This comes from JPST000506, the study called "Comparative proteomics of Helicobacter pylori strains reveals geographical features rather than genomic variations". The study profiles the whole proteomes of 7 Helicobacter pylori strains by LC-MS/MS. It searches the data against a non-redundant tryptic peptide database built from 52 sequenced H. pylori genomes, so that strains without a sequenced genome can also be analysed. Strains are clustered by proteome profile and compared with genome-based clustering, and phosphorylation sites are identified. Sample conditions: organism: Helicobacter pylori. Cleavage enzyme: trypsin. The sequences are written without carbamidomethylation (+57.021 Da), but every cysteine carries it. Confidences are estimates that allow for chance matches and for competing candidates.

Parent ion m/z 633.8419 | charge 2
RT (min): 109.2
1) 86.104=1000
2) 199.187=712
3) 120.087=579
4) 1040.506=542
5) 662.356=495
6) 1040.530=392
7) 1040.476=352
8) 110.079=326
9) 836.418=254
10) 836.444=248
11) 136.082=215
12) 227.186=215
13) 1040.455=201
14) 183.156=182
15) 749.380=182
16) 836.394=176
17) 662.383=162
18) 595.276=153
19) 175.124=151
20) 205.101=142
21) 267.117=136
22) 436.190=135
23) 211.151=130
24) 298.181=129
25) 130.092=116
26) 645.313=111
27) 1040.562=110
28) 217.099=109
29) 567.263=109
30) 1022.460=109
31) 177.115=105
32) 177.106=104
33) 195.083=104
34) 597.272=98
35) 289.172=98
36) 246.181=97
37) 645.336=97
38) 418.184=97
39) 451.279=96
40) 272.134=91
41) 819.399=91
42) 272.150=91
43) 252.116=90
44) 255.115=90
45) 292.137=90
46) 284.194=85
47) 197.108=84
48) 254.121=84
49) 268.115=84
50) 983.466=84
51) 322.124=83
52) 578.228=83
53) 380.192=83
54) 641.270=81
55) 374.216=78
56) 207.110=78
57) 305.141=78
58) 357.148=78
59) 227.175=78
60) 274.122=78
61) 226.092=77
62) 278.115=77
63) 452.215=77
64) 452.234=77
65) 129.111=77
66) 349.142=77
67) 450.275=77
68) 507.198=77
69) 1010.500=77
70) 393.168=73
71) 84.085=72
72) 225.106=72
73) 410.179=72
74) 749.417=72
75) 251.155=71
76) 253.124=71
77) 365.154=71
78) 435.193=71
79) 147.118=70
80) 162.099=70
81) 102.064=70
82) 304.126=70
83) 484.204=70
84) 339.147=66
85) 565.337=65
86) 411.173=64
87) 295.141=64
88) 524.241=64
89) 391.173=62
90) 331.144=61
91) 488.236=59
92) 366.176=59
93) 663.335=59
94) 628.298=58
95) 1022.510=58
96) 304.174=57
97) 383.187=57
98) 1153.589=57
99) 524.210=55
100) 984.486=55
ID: LLGFSSPLYNR
Certainty: 75%
Other contenders: LIGFSSPLYNR 20%
I/L variants: identical fragment masses.
Observed mass: 1265.669 Da
Assigned peaks, assuming the first: 199.187 a2; 1040.506 y9; 662.356 y5; 836.418 y7; 749.380 y6; 175.124 y1; 289.172 y2; 645.336 y5-17; 272.134 y2-17; 819.399 y7-17; 284.194 b3; 983.466 y8; 227.175 b2; 452.234 y3; 129.111 R immonium; 435.193 y3-17; 1022.510 y9-18; 1153.589 y10; 984.486 y8+i